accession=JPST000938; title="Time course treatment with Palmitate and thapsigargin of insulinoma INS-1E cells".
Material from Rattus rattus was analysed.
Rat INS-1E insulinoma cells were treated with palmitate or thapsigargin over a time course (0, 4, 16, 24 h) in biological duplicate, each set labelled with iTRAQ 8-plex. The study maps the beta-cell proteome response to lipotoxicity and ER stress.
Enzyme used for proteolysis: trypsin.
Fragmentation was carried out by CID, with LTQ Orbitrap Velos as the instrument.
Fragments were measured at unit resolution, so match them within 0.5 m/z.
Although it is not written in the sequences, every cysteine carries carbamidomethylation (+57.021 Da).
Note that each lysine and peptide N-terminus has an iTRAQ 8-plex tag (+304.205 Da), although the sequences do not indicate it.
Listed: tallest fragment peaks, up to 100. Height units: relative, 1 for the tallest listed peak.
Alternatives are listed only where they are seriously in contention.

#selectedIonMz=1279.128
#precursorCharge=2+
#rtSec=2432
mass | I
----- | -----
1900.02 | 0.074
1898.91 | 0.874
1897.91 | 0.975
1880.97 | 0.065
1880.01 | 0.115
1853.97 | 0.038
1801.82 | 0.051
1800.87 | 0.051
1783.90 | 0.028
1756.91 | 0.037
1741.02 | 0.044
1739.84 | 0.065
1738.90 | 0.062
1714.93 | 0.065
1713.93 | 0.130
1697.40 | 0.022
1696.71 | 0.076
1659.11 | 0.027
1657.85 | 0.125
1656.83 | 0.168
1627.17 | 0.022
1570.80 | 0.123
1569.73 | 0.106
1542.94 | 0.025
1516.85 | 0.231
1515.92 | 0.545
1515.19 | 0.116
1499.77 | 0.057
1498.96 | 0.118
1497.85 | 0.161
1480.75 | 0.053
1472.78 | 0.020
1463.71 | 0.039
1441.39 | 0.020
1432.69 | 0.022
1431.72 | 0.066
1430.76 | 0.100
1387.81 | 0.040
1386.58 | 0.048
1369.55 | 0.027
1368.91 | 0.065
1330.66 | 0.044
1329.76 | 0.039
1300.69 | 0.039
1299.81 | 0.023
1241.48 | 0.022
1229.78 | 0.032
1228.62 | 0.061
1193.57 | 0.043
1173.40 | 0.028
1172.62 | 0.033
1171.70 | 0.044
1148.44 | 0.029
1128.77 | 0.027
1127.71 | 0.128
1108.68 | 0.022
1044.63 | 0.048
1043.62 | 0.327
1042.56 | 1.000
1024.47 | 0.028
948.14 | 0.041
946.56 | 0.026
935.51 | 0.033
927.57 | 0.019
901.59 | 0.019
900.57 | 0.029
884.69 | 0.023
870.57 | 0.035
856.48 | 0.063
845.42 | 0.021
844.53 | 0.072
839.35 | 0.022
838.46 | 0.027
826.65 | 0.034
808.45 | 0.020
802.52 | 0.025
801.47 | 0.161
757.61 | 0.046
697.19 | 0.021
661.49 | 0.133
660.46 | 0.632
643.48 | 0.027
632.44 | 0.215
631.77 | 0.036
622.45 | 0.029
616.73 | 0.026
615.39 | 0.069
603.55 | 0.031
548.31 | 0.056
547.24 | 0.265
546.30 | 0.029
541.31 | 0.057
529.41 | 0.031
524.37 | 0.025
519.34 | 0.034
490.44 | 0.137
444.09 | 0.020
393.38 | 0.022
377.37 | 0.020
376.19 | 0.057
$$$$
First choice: ANGLPSGPETASEPGSPYPDGPR (confidence 99%)
Elemental formula: C103[13C]7H169N30[15N]O39; Intensity explained: 80%; Bonds covered: 15 of 22; Residues the ladder does not order: P8-E9, P14-S16, P19-R23
Peak assignments: b1 at 376.19; b1 M+1 at 377.37; b2 at 490.44; a3 at 519.34; y5-NH3 at 524.37; b3-H2O at 529.41; y5 at 541.31; b3 at 547.24; b3 M+1 at 548.31; a4 at 632.44; b4-NH3 at 643.48; b4 at 660.46; b4 M+1 at 661.49; b5 at 757.61; y7 at 801.47; y7 M+1 at 802.52; b6-H2O at 826.65; b6 at 844.53; b6 M+1 at 845.42; y8-H2O at 870.57; b7-NH3 at 884.69; y9-H2O at 927.57; y10-H2O at 1024.47; y10 at 1042.56; y10 M+1 at 1043.62; b9 at 1127.71; b9 M+1 at 1128.77; y11 at 1171.70; y11 M+1 at 1172.62; b10 at 1228.62; b10 M+1 at 1229.78; b11 at 1299.81; y13 at 1329.76; y14 at 1430.76; y14 M+1 at 1431.72; b13-H2O at 1497.85; b13-H2O M+1 at 1498.96; b13 at 1515.92; b13 M+1 at 1516.85; y16 at 1656.83; y16 M+1 at 1657.85; y17 at 1713.93; y17 M+1 at 1714.93; b16-H2O at 1738.90; b16 at 1756.91; y18-NH3 at 1783.90; y18 at 1800.87; y18 M+1 at 1801.82; b17 at 1853.97; y19-H2O at 1880.01; y19 at 1897.91; y19 M+1 at 1898.91